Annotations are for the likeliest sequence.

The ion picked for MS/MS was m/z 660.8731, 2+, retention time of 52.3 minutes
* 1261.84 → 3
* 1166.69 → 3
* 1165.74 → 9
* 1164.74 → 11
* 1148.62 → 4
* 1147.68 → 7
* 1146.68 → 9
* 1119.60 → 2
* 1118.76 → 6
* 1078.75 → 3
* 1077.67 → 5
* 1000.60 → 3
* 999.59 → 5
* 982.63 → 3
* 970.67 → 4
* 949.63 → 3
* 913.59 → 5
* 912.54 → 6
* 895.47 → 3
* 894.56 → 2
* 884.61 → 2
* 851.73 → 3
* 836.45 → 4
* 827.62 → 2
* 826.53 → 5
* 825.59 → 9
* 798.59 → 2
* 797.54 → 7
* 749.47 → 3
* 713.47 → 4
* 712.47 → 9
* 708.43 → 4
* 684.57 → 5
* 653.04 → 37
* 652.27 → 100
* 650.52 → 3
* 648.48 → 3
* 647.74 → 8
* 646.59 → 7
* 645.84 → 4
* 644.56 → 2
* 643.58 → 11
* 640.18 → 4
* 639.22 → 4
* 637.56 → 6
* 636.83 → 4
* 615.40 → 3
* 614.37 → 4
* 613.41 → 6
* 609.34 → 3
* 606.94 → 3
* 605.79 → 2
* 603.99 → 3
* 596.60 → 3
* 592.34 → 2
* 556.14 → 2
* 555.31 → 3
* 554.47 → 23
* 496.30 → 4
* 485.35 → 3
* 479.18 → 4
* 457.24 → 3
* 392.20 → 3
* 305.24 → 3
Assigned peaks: no assignments
Best hit: no reliable match
Precursor neutral mass: 1319.732 Da

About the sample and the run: Enzyme used for proteolysis: trypsin. Spectra were acquired by CID fragmentation; the instrument was LTQ Orbitrap Elite. Expect fragment mass errors of up to 0.5 m/z.